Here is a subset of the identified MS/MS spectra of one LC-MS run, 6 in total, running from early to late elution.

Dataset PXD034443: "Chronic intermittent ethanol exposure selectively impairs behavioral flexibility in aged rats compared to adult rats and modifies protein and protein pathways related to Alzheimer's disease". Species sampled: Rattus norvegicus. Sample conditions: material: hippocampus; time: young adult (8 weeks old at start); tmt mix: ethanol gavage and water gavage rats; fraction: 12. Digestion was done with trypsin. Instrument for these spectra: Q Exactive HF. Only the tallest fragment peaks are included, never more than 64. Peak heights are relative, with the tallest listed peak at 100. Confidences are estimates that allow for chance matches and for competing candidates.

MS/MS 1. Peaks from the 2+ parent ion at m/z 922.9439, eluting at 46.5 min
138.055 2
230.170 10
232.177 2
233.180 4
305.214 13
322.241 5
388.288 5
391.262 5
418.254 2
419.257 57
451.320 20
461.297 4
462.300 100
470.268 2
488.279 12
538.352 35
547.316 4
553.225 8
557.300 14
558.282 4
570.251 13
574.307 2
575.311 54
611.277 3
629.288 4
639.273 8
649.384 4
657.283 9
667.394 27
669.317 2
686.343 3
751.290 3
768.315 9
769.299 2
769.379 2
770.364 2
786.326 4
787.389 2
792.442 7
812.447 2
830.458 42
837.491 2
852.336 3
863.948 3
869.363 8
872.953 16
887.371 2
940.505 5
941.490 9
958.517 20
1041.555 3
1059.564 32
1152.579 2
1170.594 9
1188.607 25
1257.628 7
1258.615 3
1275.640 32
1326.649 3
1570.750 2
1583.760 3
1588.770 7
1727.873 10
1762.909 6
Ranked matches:
#1 [+304.2071]-NC[+47.9847]SETQYESK[+304.2071] (highly likely)
Theoretical neutral mass: 1843.8755 Da; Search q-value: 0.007; Source protein: 14-3-3 protein gamma (Ywhag, P61983); Measured neutral mass: 1843.873 Da
Assignments: 451.320 (y1) | 538.352 (y2) | 667.394 (y3) | 830.458 (y4) | 958.517 (y5) | 1059.564 (y6) | 1188.607 (y7) | 1275.640 (y8) | 419.257 (b1) | 570.251 (b2) | 657.283 (b3) | 786.326 (b4) | 887.371 (b5) | 649.384 (y3-H2O) | 812.447 (y4-H2O) | 940.505 (y5-H2O) | 941.490 (y5-NH3) | 1041.555 (y6-H2O) | 1170.594 (y7-H2O) | 1257.628 (y8-H2O) | 1258.615 (y8-NH3) | 553.225 (b2-NH3) | 639.273 (b3-H2O) | 768.315 (b4-H2O) | 769.299 (b4-NH3) | 869.363 (b5-H2O) | 391.262 (a1) | 629.288 (a3) | 305.214 (tag ion)

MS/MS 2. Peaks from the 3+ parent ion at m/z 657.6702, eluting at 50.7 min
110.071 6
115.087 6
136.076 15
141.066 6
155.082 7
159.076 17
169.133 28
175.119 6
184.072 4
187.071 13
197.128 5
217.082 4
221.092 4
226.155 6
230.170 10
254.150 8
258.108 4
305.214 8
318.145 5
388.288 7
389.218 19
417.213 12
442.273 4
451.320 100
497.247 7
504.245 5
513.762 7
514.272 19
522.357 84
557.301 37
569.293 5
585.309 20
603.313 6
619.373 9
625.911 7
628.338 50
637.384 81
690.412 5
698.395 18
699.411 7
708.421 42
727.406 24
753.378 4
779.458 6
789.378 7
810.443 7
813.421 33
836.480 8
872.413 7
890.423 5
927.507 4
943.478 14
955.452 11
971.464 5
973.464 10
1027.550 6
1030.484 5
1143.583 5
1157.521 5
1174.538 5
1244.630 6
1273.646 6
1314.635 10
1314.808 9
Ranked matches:
#1 YGPVSVADTTGSGAADAK[+304.2071] (almost certain)
Theoretical neutral mass: 1969.9917 Da; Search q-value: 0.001; Source protein: Elongation factor 1-beta (Eef1b2, A6IPG1); Measured neutral mass: 1969.989 Da
Assignments: 451.320 (y1) | 522.357 (y2) | 637.384 (y3) | 708.421 (y4) | 779.458 (y5) | 836.480 (y6) | 221.092 (b2) | 318.145 (b3) | 417.213 (b4) | 504.245 (b5) | 603.313 (b6) | 789.378 (b8) | 890.423 (b9) | 619.373 (y3-H2O) | 690.412 (y4-H2O) | 585.309 (b6-H2O) | 872.413 (b9-H2O) | 973.464 (b10-H2O) | 1030.484 (b11-H2O) | 1174.538 (b13-H2O) | 389.218 (a4) | 141.066 (int. TG-H2O) | 155.082 (int. GP) | 159.076 (int. TG) | 169.133 (int. PV-CO) | 187.071 (int. AD) | 197.128 (int. PV) | 217.082 (int. DT) | 254.150 (int. GPV) | 258.108 (int. AAD) | 569.293 (int. PVSVAD) | 136.076 (imm(Y)) | 305.214 (tag ion)

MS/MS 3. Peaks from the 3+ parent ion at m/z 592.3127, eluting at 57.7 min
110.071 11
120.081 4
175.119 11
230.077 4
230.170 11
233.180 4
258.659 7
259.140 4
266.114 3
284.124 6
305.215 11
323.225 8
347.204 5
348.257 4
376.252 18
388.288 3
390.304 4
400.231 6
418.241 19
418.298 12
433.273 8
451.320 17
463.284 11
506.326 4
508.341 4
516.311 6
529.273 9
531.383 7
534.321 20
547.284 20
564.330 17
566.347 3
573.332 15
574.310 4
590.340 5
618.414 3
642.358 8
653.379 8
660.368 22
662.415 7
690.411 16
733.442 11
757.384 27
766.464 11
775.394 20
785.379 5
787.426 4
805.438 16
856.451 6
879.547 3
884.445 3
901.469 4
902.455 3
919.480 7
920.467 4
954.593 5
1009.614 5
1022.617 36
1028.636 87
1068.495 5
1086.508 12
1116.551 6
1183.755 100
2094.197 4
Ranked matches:
#1 [+304.2071]-AGTGVDNVD[-18.0106]LEAATR (highly likely)
Theoretical neutral mass: 1773.9182 Da; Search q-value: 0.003; Source protein: D-3-phosphoglycerate dehydrogenase (Phgdh, O08651); Measured neutral mass: 1773.916 Da
Assignments: 175.119 (y1) | 347.204 (y3) | 418.241 (y4) | 547.284 (y5) | 660.368 (y6) | 757.384 (y7) | 856.451 (y8) | 376.252 (b1) | 433.273 (b2) | 534.321 (b3) | 690.411 (b5) | 805.438 (b6) | 919.480 (b7) | 259.140 (y2-NH3) | 400.231 (y4-H2O) | 529.273 (y5-H2O) | 642.358 (y6-H2O) | 1068.495 (y10-NH3) | 516.311 (b3-H2O) | 573.332 (b4-H2O) | 787.426 (b6-H2O) | 901.469 (b7-H2O) | 902.455 (b7-NH3) | 348.257 (a1) | 506.326 (a3) | 662.415 (a5) | 305.215 (tag ion)

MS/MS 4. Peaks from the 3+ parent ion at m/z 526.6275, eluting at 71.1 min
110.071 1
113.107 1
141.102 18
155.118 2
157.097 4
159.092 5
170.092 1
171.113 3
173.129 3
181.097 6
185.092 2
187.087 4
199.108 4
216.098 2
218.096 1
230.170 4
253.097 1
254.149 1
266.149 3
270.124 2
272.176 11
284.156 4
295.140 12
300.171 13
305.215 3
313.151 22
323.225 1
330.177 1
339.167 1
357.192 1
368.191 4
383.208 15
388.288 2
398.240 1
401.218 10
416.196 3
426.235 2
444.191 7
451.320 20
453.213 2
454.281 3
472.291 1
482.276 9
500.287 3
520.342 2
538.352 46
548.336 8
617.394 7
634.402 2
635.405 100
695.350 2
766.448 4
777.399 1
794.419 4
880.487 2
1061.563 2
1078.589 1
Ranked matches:
#1 LWTVPTNMPSK[+304.2071] (almost certain)
Theoretical neutral mass: 1576.8608 Da; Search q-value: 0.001; Measured neutral mass: 1576.861 Da
Assignments: 451.320 (y1) | 538.352 (y2) | 635.405 (y3) | 766.448 (y4) | 880.487 (y5) | 1078.589 (y7) | 300.171 (b2) | 401.218 (b3) | 500.287 (b4) | 520.342 (y2-H2O) | 617.394 (y3-H2O) | 1061.563 (y7-NH3) | 383.208 (b3-H2O) | 482.276 (b4-H2O) | 794.419 (b7-H2O) | 272.176 (a2) | 472.291 (a4) | 157.097 (int. PS-CO) | 171.113 (int. PT-CO) | 181.097 (int. PT-H2O) | 185.092 (int. PS) | 199.108 (int. PT) | 216.098 (int. TN) | 295.140 (int. PTN-H2O) | 313.151 (int. PTN) | 444.191 (int. PTNM) | 159.092 (imm(W)) | 305.215 (tag ion)

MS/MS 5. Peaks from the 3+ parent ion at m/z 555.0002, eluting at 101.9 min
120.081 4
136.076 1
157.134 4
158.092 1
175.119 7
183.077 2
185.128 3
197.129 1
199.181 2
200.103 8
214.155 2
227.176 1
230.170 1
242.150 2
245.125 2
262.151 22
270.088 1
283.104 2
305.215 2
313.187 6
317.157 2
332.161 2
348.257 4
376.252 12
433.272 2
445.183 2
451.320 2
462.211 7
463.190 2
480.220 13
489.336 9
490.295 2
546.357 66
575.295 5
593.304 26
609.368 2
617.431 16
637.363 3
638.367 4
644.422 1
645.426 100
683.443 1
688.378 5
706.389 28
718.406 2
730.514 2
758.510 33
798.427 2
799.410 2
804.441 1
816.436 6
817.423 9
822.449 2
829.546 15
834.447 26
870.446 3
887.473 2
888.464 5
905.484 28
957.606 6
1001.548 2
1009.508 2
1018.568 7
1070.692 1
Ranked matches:
#1 [+304.2071]-ALGVLAQLIW[+31.9898]SR (highly likely)
Theoretical neutral mass: 1661.9789 Da; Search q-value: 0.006; Measured neutral mass: 1661.979 Da
Assignments: 175.119 (y1) | 262.151 (y2) | 480.220 (y3) | 593.304 (y4) | 706.389 (y5) | 834.447 (y6) | 905.484 (y7) | 1018.568 (y8) | 376.252 (b1) | 489.336 (b2) | 546.357 (b3) | 645.426 (b4) | 758.510 (b5) | 829.546 (b6) | 957.606 (b7) | 1070.692 (b8) | 158.092 (y1-NH3) | 245.125 (y2-NH3) | 462.211 (y3-H2O) | 463.190 (y3-NH3) | 575.295 (y4-H2O) | 688.378 (y5-H2O) | 816.436 (y6-H2O) | 817.423 (y6-NH3) | 887.473 (y7-H2O) | 888.464 (y7-NH3) | 1001.548 (y8-NH3) | 348.257 (a1) | 617.431 (a4) | 730.514 (a5) | 157.134 (int. LA-CO) | 185.128 (int. LA) | 199.181 (int. LI-CO) | 200.103 (int. AQ) | 214.155 (int. QL-CO) | 227.176 (int. LI) | 242.150 (int. QL) | 313.187 (int. LAQ) | 332.161 (int. IW[+31.9898]) | 305.215 (tag ion)

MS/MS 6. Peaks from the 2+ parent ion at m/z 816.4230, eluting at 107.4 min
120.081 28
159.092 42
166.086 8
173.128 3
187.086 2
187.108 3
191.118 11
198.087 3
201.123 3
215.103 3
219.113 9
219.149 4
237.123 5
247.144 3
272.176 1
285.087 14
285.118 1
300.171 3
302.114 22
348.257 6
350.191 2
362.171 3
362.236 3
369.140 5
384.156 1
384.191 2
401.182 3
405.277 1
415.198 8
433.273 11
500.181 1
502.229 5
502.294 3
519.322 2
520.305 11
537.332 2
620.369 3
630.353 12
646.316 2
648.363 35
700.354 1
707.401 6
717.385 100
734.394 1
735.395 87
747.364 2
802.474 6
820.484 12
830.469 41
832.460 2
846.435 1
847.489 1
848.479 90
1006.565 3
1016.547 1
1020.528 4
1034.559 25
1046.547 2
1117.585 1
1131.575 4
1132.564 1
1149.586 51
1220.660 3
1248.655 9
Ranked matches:
#1 [+304.2071]-GASQSLWDVFAF (almost certain)
Theoretical neutral mass: 1630.8316 Da; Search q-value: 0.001; Source protein: Contactin-associated protein 1 (Cntnap1, P97846); Measured neutral mass: 1630.831 Da
Assignments: 166.086 (y1) | 237.123 (y2) | 384.191 (y3) | 362.236 (b1) | 433.273 (b2) | 520.305 (b3) | 648.363 (b4) | 735.395 (b5) | 848.479 (b6) | 1034.559 (b7) | 1149.586 (b8) | 1248.655 (b9) | 219.113 (y2-H2O) | 502.294 (b3-H2O) | 630.353 (b4-H2O) | 717.385 (b5-H2O) | 830.469 (b6-H2O) | 1016.547 (b7-H2O) | 1131.575 (b8-H2O) | 1132.564 (b8-NH3) | 405.277 (a2) | 620.369 (a4) | 707.401 (a5) | 820.484 (a6) | 1006.565 (a7) | 1220.660 (a9) | 173.128 (int. SL-CO) | 187.108 (int. DV-CO) | 201.123 (int. SL) | 215.103 (int. DV) | 219.149 (int. VF-CO) | 247.144 (int. VF) | 272.176 (int. LW-CO) | 300.171 (int. LW) | 302.114 (int. WD) | 362.171 (int. DVF) | 401.182 (int. WDV) | 415.198 (int. LWD) | 502.229 (int. SLWD) | 120.081 (imm(F)) | 159.092 (imm(W))